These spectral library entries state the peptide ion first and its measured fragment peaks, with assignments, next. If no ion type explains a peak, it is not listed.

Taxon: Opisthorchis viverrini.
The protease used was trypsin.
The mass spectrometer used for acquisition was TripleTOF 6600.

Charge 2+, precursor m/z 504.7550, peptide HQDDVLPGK
110.0729 70 immonium H
204.1321 28 y2
249.1026 35 b2-NH3
266.1223 49 b2
283.1730 36 y3-H2O
301.1858 205 y3
496.1690 55 b4
496.2593 21 p-NH3^2+
513.3439 41 y5
567.2397 39 a5
595.2335 35 b5
708.3273 187 b6
743.4002 49 y7
854.4426 25 y8-NH3
871.4305 49 y8
1008.4969 999 p
Estimated confidence: 0.99